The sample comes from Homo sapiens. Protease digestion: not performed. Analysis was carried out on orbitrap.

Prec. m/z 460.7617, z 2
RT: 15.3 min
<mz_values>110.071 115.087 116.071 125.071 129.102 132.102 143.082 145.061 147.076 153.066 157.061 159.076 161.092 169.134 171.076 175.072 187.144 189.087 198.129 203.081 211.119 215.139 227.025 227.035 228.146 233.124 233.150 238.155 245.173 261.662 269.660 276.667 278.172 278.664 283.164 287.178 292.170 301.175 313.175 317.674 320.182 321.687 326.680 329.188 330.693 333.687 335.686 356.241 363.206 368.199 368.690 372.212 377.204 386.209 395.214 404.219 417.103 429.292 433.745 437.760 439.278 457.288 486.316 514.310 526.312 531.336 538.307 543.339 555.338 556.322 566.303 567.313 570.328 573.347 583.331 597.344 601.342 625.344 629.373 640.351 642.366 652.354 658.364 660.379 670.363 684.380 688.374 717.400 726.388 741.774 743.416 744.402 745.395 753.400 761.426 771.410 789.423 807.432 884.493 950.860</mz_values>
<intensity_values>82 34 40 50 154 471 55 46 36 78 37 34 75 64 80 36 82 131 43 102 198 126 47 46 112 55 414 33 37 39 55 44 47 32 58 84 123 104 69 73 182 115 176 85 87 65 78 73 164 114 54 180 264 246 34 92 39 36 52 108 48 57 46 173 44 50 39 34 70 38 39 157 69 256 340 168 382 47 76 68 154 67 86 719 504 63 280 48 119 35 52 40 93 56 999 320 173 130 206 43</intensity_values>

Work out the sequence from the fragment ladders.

Precursor record: m/z 460.7617 | charge 2+ | neutral mass 919.509 Da.

The y-ion series, read from the C-terminus, with a start of 19.018 (water plus a proton):
y1 132.102: +113.084 = L/I
y2 233.150: +101.048 = T
y3 320.182: +87.032 = S
The whole peptide (MH+) lies 600.33 above the last y ion, matching an open gap

b ions: N-terminus first, starting mass one proton (1.007):
b2 228.146: +227.139 = maybe A + R, or L/I + N, or Q + V; order not shown
b3 356.241: +128.095 = K
b4 457.288: +101.047 = T
b5 514.310: +57.022 = G
b6 601.342: +87.032 = S
b7 688.374: +87.032 = S
b8 789.423: +101.049 = T
Spacing between the final b ion and MH+ minus water: 113.08 = L/I

So far the sequence reads {227.139}KTGSSTL, with masses in place of the unread parts. L stands for leucine or isoleucine, which have the same mass.

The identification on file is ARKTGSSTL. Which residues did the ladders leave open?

227.139: AR, 227.138 by calculation
The peptide's calculated mass is 919.509 Da.

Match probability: 0.99
Assignments: 132.102: y1+, 233.150: y2+, 320.182: y3+, 228.146: b2+, 356.241: b3+, 457.288: b4+, 514.310: b5+, 601.342: b6+, 301.175: b6++, 688.374: b7+, 789.423: b8+, 395.214: b8++, 215.139: y2-H2O+, 211.119: b2-NH3+, 439.278: b4-H2O+, 583.331: b6-H2O+, 292.170: b6-H2O++, 670.363: b7-H2O+, 335.686: b7-H2O++, 771.410: b8-H2O+, 386.209: b8-H2O++, 429.292: a4+, 486.316: a5+, 573.347: a6+, 660.379: a7+, 761.426: a8+